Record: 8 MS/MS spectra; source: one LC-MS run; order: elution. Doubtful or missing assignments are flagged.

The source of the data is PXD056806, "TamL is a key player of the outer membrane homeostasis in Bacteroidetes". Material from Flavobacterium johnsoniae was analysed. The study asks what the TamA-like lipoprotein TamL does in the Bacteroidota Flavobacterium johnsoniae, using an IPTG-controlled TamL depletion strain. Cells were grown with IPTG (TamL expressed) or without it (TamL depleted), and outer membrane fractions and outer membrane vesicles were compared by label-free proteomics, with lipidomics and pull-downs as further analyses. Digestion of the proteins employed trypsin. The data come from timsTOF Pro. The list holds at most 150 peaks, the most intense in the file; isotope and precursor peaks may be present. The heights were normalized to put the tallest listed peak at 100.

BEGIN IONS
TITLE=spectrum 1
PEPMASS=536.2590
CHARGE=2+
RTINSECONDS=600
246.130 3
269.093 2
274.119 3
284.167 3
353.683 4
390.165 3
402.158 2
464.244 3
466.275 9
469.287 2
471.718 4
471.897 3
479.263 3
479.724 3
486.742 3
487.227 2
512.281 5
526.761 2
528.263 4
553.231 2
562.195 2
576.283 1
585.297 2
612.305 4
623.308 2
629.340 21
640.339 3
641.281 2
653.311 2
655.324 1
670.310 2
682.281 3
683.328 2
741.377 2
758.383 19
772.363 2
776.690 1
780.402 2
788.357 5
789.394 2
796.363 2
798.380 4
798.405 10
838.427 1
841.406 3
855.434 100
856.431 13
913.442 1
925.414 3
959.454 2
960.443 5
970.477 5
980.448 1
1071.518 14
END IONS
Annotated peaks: [(390.165, "PEY internal"), (466.275, "y3"), (553.231, "PEYY internal"), (629.340, "y4"), (758.383, "y5"), (855.434, "y6"), (856.431, "y6 13C")]
Top candidate: TDPEYYKR, 99%

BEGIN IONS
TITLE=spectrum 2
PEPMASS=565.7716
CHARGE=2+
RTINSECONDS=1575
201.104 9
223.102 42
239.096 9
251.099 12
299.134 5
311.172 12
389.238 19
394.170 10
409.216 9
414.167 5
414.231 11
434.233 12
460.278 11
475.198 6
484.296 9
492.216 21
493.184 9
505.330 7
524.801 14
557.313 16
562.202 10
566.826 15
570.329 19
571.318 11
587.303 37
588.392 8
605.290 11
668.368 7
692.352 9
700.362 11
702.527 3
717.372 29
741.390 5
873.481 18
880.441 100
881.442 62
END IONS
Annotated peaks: [(251.099, "b2"), (389.238, "y3"), (414.167, "b3"), (460.278, "y4"), (570.329, "y5-H2O"), (571.318, "y5-NH3"), (700.362, "y6-NH3"), (717.372, "y6"), (880.441, "y7"), (881.442, "y7 13C")]
Top candidate: SYYEQAIEK, 98%

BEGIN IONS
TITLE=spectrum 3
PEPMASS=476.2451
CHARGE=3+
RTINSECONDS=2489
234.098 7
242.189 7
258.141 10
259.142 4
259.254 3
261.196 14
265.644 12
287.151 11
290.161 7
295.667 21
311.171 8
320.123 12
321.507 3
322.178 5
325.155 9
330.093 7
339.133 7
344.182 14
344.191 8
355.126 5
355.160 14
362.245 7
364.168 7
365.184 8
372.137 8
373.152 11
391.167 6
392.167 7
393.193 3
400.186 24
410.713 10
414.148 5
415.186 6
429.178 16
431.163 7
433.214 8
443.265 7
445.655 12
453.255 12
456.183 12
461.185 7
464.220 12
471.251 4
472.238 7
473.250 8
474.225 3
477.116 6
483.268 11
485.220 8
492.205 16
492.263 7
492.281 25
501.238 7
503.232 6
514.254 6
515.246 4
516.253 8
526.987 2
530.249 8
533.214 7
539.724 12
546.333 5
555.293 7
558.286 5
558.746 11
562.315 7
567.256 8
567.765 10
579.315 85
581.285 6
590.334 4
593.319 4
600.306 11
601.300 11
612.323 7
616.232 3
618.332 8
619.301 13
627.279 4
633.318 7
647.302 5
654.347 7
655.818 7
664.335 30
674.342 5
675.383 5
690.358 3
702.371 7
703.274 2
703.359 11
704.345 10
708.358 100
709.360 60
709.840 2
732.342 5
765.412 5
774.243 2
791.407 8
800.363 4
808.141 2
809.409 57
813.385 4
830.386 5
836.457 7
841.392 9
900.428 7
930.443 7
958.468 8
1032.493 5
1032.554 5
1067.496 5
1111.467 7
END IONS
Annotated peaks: [(290.161, "y5^2"), (433.214, "SMTL internal"), (471.251, "b4"), (492.205, "NEFT internal"), (492.281, "y4"), (579.315, "y5"), (600.306, "b5-H2O"), (601.300, "b5-NH3"), (618.332, "b5"), (655.818, "y11-NH3^2"), (664.335, "y11^2"), (690.358, "y6-H2O"), (708.358, "y6"), (709.360, "y6 13C"), (791.407, "y7-H2O"), (809.409, "y7"), (830.386, "b7-H2O"), (1067.496, "y9-H2O")]
Top candidate: VKNEFTESMTLK, 99%

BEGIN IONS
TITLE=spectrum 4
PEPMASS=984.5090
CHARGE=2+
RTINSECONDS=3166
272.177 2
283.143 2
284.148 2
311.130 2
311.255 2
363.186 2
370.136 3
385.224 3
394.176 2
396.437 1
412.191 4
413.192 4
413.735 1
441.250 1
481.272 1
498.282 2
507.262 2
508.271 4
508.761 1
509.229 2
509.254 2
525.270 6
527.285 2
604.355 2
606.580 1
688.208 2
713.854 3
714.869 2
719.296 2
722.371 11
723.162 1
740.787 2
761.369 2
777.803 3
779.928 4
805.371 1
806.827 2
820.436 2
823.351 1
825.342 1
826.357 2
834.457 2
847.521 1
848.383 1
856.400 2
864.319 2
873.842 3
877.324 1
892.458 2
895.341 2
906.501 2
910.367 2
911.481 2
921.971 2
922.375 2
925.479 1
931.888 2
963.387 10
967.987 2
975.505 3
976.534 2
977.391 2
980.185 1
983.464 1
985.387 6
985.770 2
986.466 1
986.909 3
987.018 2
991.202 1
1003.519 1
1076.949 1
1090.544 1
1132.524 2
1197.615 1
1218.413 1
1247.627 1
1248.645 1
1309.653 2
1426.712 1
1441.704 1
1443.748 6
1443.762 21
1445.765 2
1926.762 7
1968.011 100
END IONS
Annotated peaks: [(283.143, "a2"), (363.186, "y3"), (394.176, "b3-H2O"), (412.191, "b3"), (507.262, "b4-H2O"), (525.270, "b4"), (604.355, "y5"), (713.854, "y14-NH3^2"), (722.371, "y14^2"), (820.436, "y16-H2O^2"), (834.457, "y7"), (892.458, "b8"), (975.505, "parent-H2O^2"), (1247.627, "y12"), (1426.712, "y14-NH3"), (1443.748, "y14"), (1968.011, "parent")]
Top candidate: FYTIPVNGGNATEIKDTK, 90%

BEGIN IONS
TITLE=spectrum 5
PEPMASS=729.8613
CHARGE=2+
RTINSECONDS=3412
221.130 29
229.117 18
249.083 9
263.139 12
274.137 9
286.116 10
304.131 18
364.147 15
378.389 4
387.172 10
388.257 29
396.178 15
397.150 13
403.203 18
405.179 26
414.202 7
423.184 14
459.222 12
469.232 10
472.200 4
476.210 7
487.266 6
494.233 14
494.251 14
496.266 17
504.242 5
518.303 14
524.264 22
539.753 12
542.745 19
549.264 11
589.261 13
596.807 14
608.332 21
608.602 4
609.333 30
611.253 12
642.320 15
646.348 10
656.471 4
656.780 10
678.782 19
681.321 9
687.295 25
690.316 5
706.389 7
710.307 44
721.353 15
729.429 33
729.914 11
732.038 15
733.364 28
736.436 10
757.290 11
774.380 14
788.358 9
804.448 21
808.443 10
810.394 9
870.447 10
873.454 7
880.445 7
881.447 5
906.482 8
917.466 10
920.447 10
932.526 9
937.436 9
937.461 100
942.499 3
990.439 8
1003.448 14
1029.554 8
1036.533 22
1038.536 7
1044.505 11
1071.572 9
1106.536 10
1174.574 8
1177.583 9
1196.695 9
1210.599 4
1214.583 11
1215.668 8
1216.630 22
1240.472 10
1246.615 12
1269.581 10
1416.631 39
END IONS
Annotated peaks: [(221.130, "a2"), (388.257, "y3"), (405.179, "b4-H2O"), (423.184, "b4"), (469.232, "y8^2"), (504.242, "b5-H2O"), (596.807, "y11-H2O^2"), (646.348, "y5"), (721.353, "parent-NH3^2"), (733.364, "y6"), (880.445, "y7"), (881.447, "y7 13C"), (920.447, "y8-NH3"), (937.461, "y8"), (1036.533, "y9"), (1106.536, "y10-NH3"), (1210.599, "y11")]
Top candidate: TFSSVGFSEELQK, 99%

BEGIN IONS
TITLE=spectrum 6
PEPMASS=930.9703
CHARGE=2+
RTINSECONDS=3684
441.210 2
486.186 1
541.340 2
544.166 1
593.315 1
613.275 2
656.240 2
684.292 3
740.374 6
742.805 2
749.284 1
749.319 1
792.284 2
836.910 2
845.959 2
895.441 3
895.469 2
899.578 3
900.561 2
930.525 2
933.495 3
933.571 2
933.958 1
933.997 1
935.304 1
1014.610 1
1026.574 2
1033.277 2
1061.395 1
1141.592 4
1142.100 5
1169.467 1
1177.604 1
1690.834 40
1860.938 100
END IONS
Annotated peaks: [(684.292, "b7"), (836.910, "y15-H2O^2"), (895.441, "y16^2"), (899.578, "y8"), (1014.610, "y9"), (1690.834, "y15")]
Top candidate: AVPDGDEYDKDIALAIR, 90%

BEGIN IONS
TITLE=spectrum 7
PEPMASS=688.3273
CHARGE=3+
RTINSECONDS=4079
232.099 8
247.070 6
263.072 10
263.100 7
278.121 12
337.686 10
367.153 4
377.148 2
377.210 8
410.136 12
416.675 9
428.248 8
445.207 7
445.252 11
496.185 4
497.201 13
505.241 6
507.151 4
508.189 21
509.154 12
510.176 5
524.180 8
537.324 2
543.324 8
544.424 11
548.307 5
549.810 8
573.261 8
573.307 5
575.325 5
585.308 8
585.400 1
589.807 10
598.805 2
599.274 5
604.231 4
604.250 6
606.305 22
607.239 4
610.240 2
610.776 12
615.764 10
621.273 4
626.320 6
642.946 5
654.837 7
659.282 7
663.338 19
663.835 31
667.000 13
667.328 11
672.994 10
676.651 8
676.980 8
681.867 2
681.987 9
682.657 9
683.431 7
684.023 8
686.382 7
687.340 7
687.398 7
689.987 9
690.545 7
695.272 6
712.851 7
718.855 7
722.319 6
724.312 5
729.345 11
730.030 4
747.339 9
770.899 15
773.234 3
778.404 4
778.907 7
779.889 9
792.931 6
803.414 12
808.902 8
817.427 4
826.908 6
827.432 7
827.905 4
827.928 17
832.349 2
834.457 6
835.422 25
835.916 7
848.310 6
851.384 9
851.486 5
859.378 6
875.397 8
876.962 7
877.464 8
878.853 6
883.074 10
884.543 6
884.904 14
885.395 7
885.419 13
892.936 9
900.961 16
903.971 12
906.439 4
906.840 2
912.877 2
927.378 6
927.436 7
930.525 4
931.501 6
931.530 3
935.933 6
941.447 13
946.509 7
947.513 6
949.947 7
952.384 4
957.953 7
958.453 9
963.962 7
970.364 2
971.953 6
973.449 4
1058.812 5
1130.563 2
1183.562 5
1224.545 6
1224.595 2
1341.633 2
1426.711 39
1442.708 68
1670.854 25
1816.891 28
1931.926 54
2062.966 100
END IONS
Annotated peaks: [(247.070, "b2"), (377.148, "DFN internal"), (445.252, "y4"), (497.201, "TEEH internal"), (508.189, "b4"), (573.307, "y5"), (604.250, "b5-NH3"), (606.305, "y15^3"), (615.764, "b10^2"), (621.273, "b5"), (682.657, "parent-NH3^3"), (686.382, "y6"), (712.851, "y12-H2O^2"), (722.319, "b6"), (778.404, "y13^2"), (778.907, "y13^2 13C"), (826.908, "y14-NH3^2"), (835.422, "y14^2"), (835.916, "y14^2 13C"), (935.933, "b16-H2O^2"), (946.509, "y8"), (947.513, "y8 13C"), (957.953, "y16-NH3^2"), (958.453, "y16-NH3^2 13C"), (1341.633, "y11"), (1442.708, "y12"), (1816.891, "y15"), (1931.926, "y16"), (2062.966, "parent")]
Top candidate: MDFNLTEEHLM[Oxidation]IQQAAR, 65%; else M[Oxidation]DFNLTEEHLMIQQAAR, 35%
The peaks do not settle the modification site.

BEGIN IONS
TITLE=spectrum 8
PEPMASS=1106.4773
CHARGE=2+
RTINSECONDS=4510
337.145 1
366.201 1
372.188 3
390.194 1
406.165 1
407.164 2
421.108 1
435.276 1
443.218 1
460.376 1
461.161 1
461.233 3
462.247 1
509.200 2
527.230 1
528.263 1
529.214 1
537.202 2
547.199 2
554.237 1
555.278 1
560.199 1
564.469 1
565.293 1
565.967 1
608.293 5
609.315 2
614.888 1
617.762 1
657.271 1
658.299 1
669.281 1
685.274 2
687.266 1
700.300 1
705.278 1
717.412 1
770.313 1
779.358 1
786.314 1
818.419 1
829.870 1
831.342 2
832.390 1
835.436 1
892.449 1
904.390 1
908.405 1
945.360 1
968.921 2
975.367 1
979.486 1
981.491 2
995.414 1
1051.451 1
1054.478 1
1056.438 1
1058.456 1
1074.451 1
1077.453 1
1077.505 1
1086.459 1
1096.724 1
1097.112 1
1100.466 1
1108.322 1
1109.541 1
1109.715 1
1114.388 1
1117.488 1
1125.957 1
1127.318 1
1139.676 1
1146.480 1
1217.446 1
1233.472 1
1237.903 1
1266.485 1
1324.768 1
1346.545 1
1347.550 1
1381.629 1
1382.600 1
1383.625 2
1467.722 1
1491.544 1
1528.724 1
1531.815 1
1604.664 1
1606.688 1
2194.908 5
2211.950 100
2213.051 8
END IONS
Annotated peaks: [(372.188, "y3-H2O"), (390.194, "y3"), (406.165, "b3"), (443.218, "y4-H2O"), (461.233, "y4"), (537.202, "b4"), (608.293, "y5"), (818.419, "y7-NH3"), (829.870, "y14-NH3^2"), (831.342, "b6"), (835.436, "y7"), (892.449, "y8"), (979.486, "y9"), (1233.472, "b9"), (1381.629, "y12"), (1491.544, "b12"), (1604.664, "b13"), (2211.950, "parent")]
Top candidate: FEEMFFNQC[Carbamidomethyl]SGNIFAENK, 90%